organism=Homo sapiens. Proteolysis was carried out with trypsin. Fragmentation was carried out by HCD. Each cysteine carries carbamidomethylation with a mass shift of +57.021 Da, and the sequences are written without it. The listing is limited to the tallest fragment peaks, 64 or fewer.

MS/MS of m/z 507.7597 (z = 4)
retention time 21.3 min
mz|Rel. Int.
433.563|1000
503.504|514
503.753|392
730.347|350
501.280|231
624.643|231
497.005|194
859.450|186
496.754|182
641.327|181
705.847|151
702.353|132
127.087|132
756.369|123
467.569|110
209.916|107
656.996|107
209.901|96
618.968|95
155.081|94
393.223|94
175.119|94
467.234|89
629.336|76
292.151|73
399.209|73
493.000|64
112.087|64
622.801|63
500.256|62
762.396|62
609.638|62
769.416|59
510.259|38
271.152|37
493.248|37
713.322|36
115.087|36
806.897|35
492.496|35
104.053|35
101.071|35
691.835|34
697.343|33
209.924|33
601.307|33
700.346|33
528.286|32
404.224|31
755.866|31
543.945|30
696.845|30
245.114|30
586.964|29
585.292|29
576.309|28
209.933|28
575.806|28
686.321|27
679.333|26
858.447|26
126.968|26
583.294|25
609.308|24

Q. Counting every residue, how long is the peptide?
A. Its length is 16 residues.

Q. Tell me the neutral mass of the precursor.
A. 2027.010 Da, calculated as (m/z − 1.00728) × 4.

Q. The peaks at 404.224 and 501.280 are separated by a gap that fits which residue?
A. Observed 97.056, residue mass 97.053, matched to proline (P).

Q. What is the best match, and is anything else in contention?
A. RNQTTEMRPERQPQTR (confident, 99%)

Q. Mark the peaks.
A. imm(Q) at 101.071, imm(M) at 104.053, imm(R-NH3) at 112.087, y1 at 175.119, b2 at 271.152, b5-H2O²⁺ at 292.151, y6²⁺ at 393.223, b3 at 399.209, y3 at 404.224, y10³⁺ at 433.563, b11³⁺ at 467.234, b11³⁺ M+1 at 467.569, b4 at 500.256, y4 at 501.280, precursor-NH3⁴⁺ at 503.504, precursor-NH3⁴⁺ M+1 at 503.753, y12³⁺ at 510.259, y13³⁺ at 543.945, y9-NH3²⁺ at 575.806, y9-NH3²⁺ M+1 at 576.309, b5-H2O at 583.294, b5 at 601.307, y15³⁺ at 624.643, y5 at 629.336, y10-NH3²⁺ at 641.327, b11-NH3²⁺ at 691.835, b11²⁺ at 700.346, a6 at 702.353, y11-NH3²⁺ at 705.847, b6-NH3 at 713.322, b6 at 730.347, b12-NH3²⁺ at 755.866, y12-NH3²⁺ at 756.369, y13-NH3²⁺ at 806.897

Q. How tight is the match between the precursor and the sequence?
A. The calculated value is m/z 507.7593, and the resulting error is +0.9 ppm.